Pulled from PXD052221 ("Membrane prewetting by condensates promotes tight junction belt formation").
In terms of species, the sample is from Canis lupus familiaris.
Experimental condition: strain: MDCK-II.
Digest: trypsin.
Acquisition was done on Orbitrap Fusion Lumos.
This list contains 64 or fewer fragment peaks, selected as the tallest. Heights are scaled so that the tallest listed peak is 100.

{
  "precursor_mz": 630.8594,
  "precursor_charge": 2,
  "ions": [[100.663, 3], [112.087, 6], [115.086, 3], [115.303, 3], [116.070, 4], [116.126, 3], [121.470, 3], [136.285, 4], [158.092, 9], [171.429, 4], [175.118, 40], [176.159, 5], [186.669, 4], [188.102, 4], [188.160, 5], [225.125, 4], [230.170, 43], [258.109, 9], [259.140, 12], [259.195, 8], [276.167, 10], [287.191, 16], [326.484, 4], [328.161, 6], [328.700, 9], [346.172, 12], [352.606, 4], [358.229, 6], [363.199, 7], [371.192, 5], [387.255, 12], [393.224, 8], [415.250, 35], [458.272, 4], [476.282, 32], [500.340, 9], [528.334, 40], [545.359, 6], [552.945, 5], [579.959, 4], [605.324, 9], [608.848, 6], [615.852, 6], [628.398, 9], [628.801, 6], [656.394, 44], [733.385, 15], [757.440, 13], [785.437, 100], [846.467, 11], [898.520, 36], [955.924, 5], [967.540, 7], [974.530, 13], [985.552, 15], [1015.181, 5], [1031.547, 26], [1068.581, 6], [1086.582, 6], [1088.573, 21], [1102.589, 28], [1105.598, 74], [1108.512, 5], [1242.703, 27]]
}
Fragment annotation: 112.087: immonium R-NH3; 158.092: y1-NH3+; 175.118: y1+; 230.170: intact tag; 258.109: QE internal; 259.140: y2-NH3+; 259.195: a1+; 276.167: y2+; 287.191: b1+; 346.172: y3-NH3+; 363.199: y3+; 371.192: LQE internal; 387.255: a2+; 415.250: b2+; 458.272: y4-H2O+; 476.282: y4+; 500.340: a3+; 528.334: b3+; 605.324: y5+; 628.398: a4+; 656.394: b4+; 733.385: y6+; 757.440: a5+; 785.437: b5+; 846.467: y7+; 898.520: b6+; 967.540: b7-H2O+; 974.530: y8+; 985.552: b7+; 1068.581: b8-H2O+
Proposed peptides:
* [TMT6plex]-GQLQELSTR [0.99]
Modified residues: a TMT 6/10/11-plex tag on the N-terminus
Molecular formula: C50[13C]4H94N15[15N]O18
Precursor mass error: +0.5 ppm
Intensity explained: 65%
Backbone bonds with an ion: 8 of 8
Protein match: Actin cross-linking family 7 (MACF1, A0A8C0TGK1)
Measured neutral mass: 1259.704 Da
Order not fixed by the main ion series: none